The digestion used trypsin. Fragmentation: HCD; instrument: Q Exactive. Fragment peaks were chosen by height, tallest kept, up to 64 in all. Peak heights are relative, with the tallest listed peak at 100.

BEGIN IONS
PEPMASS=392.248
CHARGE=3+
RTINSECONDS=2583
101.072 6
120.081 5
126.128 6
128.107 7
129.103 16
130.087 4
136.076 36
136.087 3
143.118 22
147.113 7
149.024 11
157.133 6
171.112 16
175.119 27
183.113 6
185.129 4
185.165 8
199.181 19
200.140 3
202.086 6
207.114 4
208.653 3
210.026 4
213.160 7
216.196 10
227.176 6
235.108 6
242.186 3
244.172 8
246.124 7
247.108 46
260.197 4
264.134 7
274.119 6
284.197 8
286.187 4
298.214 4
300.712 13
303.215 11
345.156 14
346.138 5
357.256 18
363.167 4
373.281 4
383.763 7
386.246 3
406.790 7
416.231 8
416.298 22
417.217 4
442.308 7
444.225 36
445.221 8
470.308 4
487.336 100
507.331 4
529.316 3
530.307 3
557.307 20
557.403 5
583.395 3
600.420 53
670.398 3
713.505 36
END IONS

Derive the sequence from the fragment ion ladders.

The precursor's neutral mass is 1173.722 Da, given m/z 392.248 and charge 3+.

Beginning at water plus a proton (19.018), read the y ions from the C-terminus:
y1 175.119: +156.101 = R
y2 303.215: +128.096 = K
y3 416.298: +113.083 = L/I
y4 487.336: +71.038 = A
y5 600.420: +113.084 = L/I
y6 713.505: +113.085 = L/I
Gap from the last y ion to MH+: 461.22 = a gap of unknown composition

Partial sequence: <461.22>LLALKR. L stands for leucine or isoleucine, which have the same mass.

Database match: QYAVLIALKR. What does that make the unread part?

QYAV accounts for the 461.22 gap (calc. 461.227).
Total: 1173.723 Da calculated, 1173.722 Da from the precursor.

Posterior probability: 0.99
Fragment ions: y4 487.34, y5 600.42, Imm-Y 136.08, b4-H2O 444.23, y6 713.51, y1 175.12, internal-AV-CO 143.12, y3 416.30, b5-H2O 557.31, internal-LI-CO 199.18, y6(2+) 357.26, internal-AV 171.11, b3-H2O 345.16, y5(2+) 300.71, y2 303.22, internal-VL-CO 185.17, y4(2+) 244.17, internal-AVL 284.20, a2 264.13, y7(2+) 406.79, internal-VL 213.16, y8(2+) 442.31, b2-H2O 274.12, internal-IA-CO 157.13, internal-LI 227.18, a1 101.07, internal-YA 235.11, b3-NH3 346.14, y4-NH3 470.31, b3 363.17, internal-LIA 298.21, y2-NH3 286.19, internal-YA-CO 207.11, internal-IA 185.13, prec-H2O(3+) 386.25, internal-LK 242.19, y3(2+) 208.65, y3-NH3(2+) 200.14, b6-H2O 670.40, y5-NH3 583.40